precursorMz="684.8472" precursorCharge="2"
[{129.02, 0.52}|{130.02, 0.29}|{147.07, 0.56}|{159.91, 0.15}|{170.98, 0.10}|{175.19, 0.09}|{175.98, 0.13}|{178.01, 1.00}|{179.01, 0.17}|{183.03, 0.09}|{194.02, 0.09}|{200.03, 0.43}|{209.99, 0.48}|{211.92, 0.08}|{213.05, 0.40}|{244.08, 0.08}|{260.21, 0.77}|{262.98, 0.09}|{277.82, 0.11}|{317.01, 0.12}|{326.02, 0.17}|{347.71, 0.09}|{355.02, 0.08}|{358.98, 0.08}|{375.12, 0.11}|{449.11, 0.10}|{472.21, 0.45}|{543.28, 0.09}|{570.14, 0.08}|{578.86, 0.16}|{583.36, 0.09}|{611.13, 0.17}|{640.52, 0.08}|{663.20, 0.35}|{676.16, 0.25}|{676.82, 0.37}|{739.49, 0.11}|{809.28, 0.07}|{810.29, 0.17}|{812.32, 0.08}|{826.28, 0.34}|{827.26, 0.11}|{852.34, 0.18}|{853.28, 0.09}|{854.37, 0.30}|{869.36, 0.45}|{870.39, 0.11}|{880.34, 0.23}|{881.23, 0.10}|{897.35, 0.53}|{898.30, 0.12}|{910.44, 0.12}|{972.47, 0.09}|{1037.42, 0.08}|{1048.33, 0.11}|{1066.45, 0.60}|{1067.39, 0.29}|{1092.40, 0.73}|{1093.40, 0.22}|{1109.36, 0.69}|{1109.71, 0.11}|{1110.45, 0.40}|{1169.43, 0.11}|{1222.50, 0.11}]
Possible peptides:
1) [+43.0058]-RPQGETNAPDLK | likely, 80%
Measured neutral mass: 1367.680 Da
Annotated peaks:
129.02 → y1-18
147.07 → y1
200.03 → b1
260.21 → y2
375.12 → y3
449.11 → b8^2+
472.21 → y4
543.28 → y5
611.13 → b5
676.82 → precursor-17^2+
809.28 → b7-17
826.28 → b7
827.26 → b7 M+1
880.34 → b8-17
881.23 → b8-17 M+1
897.35 → b8
898.30 → b8 M+1
1092.40 → b10-17
1093.40 → b10-17 M+1
1109.36 → b10
1169.43 → y11
1222.50 → b11

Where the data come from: Digestion was done with trypsin. MS/MS fragmentation: HCD. Low-resolution MS/MS; allow 0.5 m/z on fragment masses.